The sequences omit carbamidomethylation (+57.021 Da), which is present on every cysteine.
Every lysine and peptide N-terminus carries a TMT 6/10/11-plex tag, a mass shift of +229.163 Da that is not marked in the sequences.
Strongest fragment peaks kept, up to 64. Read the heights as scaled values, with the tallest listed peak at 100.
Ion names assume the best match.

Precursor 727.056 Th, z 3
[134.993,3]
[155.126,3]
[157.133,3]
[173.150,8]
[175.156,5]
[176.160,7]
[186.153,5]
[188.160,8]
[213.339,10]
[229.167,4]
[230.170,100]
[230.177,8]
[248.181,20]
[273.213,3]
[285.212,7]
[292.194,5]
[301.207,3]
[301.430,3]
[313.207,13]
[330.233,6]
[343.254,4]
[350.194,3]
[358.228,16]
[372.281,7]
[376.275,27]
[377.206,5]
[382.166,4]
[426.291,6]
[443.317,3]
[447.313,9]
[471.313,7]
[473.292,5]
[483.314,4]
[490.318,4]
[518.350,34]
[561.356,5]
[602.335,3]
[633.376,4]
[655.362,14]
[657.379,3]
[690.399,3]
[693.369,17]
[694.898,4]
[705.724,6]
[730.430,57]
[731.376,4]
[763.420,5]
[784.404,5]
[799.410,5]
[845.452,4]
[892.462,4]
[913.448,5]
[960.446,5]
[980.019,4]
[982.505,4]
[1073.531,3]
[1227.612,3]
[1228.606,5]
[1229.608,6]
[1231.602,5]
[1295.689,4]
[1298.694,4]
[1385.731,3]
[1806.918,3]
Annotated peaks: [(376.275, "y1"), (447.313, "y2"), (518.350, "y3"), (633.376, "y4"), (730.430, "y5"), (845.452, "y6"), (377.206, "b1"), (657.379, "y8-H2O++"), (426.291, "b2-CH4SO"), (483.314, "b3-CH4SO"), (655.362, "b5-CH4SO"), (784.404, "b6-CH4SO"), (913.448, "b7-CH4SO"), (1385.731, "b9-CH4SO"), (705.724, "parent-CH4SO+++"), (602.335, "int. EKD"), (731.376, "int. DEEK"), (230.170, "tag ion")]
Top hit: M[Oxidation]LGGDEEKDPDAAK (0.99)
Mods: oxidation on M1
Formula: C84[13C]12H158N19[15N]3O32S
Calculated monoisotopic mass: 2178.1447 Da
Bonds covered: 7 of 13
Source protein: Complexin-1 (Cplx1, P63040)
Location: 19-32
Measured neutral mass: 2178.146 Da
Order not fixed by the main ion series: L2-K8

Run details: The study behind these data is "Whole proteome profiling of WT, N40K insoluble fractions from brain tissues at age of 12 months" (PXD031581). The specimen is from Mus musculus. Recorded for this sample: run type: fraction series; material: hippocampus; time: 12 months of age; extract: RIPA-insoluble fraction (8 M urea, 2% SDS); tmt mix: wild type and N40K transgenic; fraction: 36. The sample was digested using trypsin. Precursors were fragmented using HCD; instrument: Q Exactive HF.